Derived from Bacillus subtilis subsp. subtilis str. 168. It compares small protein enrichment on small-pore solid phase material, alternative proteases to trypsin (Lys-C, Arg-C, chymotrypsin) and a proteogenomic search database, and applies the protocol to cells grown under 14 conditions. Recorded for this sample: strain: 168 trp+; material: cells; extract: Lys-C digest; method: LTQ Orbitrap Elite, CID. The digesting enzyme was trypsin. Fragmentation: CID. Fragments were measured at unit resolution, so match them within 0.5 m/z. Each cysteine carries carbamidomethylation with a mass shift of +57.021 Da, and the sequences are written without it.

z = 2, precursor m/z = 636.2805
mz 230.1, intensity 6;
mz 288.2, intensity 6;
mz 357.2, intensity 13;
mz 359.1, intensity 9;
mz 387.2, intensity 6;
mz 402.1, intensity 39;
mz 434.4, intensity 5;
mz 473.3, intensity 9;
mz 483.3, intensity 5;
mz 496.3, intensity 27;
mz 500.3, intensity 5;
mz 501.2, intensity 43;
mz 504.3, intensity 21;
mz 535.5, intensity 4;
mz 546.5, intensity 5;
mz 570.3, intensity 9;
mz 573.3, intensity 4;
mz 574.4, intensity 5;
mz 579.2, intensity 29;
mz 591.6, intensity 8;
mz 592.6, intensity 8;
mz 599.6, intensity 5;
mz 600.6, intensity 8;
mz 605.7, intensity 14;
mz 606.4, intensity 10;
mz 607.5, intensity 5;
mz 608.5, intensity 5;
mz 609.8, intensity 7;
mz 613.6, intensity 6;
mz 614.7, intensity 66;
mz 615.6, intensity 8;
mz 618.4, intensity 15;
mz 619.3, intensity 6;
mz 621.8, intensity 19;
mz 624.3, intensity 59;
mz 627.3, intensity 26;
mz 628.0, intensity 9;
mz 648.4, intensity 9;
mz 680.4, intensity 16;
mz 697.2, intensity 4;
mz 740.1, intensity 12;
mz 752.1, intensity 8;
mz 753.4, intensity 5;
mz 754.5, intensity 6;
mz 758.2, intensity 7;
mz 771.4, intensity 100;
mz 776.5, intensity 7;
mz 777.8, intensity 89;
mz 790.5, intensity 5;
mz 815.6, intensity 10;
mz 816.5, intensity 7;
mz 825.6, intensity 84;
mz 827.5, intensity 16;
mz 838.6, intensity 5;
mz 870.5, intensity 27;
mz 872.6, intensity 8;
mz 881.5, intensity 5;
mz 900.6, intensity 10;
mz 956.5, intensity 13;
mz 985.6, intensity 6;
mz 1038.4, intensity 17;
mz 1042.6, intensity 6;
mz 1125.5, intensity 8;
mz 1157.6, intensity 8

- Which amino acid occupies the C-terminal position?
  Lysine [K].

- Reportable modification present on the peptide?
  Yes, record carbamylation on the N-terminus.

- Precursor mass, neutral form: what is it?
  Take the m/z, subtract 1.00728, multiply what remains by 2, and you get 1270.546 Da.

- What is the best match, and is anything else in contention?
  [+43.0058]-ADGDVFQDFSK [90%]

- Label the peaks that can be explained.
  230.1,b2
402.1,b4
483.3,b5-H2O
496.3,y4
501.2,b5
570.3,y10-H2O++
606.4,y5-H2O
607.5,y5-H2O 13C
624.3,y5
627.3,parent-H2O++
648.4,b6
753.4,y6-H2O
771.4,y6
870.5,y7
985.6,y8
1038.4,b9
1042.6,y9
1125.5,b10
1157.6,y10

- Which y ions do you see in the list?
  y4, y5, y6, y7, y8, y9 and y10.